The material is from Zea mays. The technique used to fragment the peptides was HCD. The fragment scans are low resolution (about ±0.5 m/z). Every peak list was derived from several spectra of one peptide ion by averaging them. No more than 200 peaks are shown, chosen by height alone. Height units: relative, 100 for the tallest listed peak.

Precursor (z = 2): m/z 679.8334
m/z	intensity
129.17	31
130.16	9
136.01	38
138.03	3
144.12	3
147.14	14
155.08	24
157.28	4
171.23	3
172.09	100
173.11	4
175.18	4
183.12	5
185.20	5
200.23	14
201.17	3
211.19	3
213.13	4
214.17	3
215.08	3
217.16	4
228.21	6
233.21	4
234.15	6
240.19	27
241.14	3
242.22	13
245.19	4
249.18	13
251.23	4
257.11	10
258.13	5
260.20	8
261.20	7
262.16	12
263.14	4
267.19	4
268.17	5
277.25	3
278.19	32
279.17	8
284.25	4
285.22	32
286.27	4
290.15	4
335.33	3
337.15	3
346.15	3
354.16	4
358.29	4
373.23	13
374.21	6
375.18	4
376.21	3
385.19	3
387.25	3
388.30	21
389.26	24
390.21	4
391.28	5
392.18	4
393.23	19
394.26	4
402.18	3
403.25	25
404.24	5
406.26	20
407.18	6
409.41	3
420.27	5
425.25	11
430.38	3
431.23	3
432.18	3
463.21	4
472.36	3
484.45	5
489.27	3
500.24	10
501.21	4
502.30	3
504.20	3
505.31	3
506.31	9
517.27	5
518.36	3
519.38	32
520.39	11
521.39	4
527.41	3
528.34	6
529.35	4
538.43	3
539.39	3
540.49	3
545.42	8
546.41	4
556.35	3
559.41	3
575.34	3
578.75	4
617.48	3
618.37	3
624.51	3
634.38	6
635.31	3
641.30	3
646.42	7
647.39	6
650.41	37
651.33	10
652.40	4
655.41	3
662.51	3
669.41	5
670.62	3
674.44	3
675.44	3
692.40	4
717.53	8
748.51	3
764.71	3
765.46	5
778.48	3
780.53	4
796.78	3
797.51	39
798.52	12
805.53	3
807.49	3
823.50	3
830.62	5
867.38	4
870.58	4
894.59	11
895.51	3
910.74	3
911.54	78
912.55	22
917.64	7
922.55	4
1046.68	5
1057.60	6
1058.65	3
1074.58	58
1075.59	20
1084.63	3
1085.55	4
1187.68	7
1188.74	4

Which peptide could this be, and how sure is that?
GNLYNFMLQMK
Assignment confidence: 99%
Runners-up: n/a

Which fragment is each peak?
b2 at 172.09 | y7 at 911.54 | y8 at 1074.58 | y6 at 797.51 | immonium Y at 136.01 | y5 at 650.41 | b3 at 285.22 | y2 at 278.19 | y4 at 519.38 | y1-H2O at 129.17 | b2-NH3 at 155.08 | y3-NH3 at 389.26 | y7 13C at 912.55 | y3-H2O at 388.30 | y8 13C at 1075.59 | y3 at 406.26 | y1 at 147.14 | y6 13C at 798.52 | y4 13C at 520.39 | y5 13C at 651.33 | a3 at 257.11 | y2-H2O at 260.20 | y9 at 1187.68 | y3 13C at 407.18 | b3-NH3 at 268.17 | a4 at 420.27 | y3-NH3 13C at 390.21 | b6-NH3 at 692.40 | y9 13C at 1188.74 | b3-H2O at 267.19 | b4-NH3 at 431.23 | a2 at 144.12

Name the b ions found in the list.
b2 and b3.

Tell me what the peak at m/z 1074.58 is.
m/z 1074.58 is assigned as y8, that is, the last 8 residues (YNFMLQMK), charge 1+.